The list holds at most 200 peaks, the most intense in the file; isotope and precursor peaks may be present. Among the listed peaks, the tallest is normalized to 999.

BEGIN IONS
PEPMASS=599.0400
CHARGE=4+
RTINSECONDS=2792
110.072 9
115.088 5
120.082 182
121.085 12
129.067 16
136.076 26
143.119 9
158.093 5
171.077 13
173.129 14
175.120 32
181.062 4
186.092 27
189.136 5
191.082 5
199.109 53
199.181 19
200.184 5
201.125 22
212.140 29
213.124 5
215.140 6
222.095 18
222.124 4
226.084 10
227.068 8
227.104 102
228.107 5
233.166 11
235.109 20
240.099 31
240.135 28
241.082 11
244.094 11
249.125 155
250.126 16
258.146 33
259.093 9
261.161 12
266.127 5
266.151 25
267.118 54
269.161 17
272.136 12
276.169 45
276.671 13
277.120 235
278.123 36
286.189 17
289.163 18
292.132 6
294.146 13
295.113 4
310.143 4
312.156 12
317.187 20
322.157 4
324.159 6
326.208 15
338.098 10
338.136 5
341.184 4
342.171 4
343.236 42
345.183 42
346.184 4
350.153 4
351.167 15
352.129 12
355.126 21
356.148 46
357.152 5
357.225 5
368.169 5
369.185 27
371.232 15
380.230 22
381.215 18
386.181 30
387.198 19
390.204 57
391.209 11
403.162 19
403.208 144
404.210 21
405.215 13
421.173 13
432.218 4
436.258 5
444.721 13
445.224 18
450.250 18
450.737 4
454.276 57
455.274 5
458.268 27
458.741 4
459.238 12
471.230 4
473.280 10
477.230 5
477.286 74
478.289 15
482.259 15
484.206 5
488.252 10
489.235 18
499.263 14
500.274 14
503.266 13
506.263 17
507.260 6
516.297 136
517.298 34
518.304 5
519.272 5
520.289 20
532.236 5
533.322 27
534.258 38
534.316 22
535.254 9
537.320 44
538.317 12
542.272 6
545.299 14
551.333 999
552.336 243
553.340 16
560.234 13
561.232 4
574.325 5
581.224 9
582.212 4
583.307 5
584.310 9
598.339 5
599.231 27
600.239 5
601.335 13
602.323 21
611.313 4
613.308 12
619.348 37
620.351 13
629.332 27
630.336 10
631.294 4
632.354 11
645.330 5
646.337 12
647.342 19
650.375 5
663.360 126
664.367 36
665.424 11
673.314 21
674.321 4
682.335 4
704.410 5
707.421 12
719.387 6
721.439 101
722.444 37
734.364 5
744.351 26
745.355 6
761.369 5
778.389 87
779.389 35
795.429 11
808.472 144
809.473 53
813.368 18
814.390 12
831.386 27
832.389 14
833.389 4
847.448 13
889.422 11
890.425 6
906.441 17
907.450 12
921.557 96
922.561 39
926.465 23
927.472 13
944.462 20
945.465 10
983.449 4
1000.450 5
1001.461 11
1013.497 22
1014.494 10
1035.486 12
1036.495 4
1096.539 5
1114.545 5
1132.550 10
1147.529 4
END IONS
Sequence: MYGAHLASISTPEEQDFINNR
Confidence: 0.99
Intensity explained: 27%
Bond coverage: 16 of 20
Measured neutral mass: 2392.131 Da
Annotation: 110.072 is immonium H, 120.082 is immonium F, 121.085 is immonium F iso1, 136.076 is immonium Y, 158.093 is y1-NH3, 175.120 is y1, 266.127 is int. GAH, 267.118 is a2, 272.136 is y2-NH3, 289.163 is y2, 292.132 is int. YGA, 295.113 is b2, 338.136 is int. PEE-H2O, 352.129 is b3, 356.148 is int. PEE, 357.152 is int. PEE iso1, 386.181 is y3-NH3, 403.208 is y3, 404.210 is y3 iso1, 405.215 is y3 iso2, 444.721 is y7-H2O++, 484.206 is int. PEEQ, 499.263 is y4-NH3, 516.297 is y4, 517.298 is y4 iso1, 518.304 is y4 iso2, 532.236 is a5, 560.234 is b5, 561.232 is b5 iso1, 599.231 is int. PEEQD, 600.239 is int. PEEQD iso1, 631.294 is y10++, 646.337 is y5-NH3, 663.360 is y5, 664.367 is y5 iso1, 673.314 is b6, 674.321 is b6 iso1, 744.351 is b7, 745.355 is b7 iso1, 761.369 is y6-NH3, 778.389 is y6, 779.389 is y6 iso1, 813.368 is b8-H2O, 831.386 is b8, 832.389 is b8 iso1, 833.389 is b8 iso2, 889.422 is y7-NH3, 890.425 is y7-NH3 iso1, 906.441 is y7, 907.450 is y7 iso1, 926.465 is b9-H2O, 927.472 is b9-H2O iso1, 944.462 is b9, 945.465 is b9 iso1, 1013.497 is b10-H2O, 1014.494 is b10-H2O iso1, 1035.486 is y8, 1036.495 is y8 iso1, 1114.545 is b11-H2O, 1132.550 is b11

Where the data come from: This sample is of Homo sapiens origin. The digesting enzyme was trypsin. MS2 fragmentation method: HCD.